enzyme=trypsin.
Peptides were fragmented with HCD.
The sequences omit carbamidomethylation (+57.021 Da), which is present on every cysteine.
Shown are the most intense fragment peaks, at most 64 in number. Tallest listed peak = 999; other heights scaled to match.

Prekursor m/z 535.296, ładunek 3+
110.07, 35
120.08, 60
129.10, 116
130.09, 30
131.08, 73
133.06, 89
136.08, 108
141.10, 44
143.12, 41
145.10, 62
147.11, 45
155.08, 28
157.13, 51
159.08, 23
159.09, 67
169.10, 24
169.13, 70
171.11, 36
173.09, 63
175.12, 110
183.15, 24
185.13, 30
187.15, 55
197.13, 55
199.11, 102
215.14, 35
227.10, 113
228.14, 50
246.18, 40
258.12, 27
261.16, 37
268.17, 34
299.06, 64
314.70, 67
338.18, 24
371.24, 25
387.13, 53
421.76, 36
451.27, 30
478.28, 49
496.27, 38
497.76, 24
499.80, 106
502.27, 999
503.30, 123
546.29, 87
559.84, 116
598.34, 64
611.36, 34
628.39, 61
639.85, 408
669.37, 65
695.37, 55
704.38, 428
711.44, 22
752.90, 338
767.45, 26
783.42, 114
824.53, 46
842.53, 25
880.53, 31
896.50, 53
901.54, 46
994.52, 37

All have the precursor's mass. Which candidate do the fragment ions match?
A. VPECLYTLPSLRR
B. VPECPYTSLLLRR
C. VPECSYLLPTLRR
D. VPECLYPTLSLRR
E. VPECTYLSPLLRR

The answer is A, VPECLYTLPSLRR. A count of matched b and y ions gives 12 for A, 6 for B, 6 for C, 9 for D and 7 for E.

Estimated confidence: 99%
Labelled peaks:
| m/z | ion |
|---|---|
| 136.08 | immonium Y |
| 169.13 | a2 |
| 175.12 | y1 |
| 197.13 | b2 |
| 314.70 | y5^2 |
| 371.24 | y6^2 |
| 387.13 | int PEC |
| 421.76 | y7^2 |
| 502.27 | y12^3 |
| 503.30 | y8^2 |
| 559.84 | y9^2 |
| 611.36 | y5-NH3 |
| 628.39 | y5 |
| 639.85 | y10^2 |
| 695.37 | y11-H2O^2 |
| 704.38 | y11^2 |
| 752.90 | y12^2 |
| 842.53 | y7 |
Looks chimeric with: ATLNAFLYR (2+, m/z 534.80): b2 173.09, y2 338.18, y3 451.27, y4 598.34, y5 669.37, y6 783.42, y7 896.50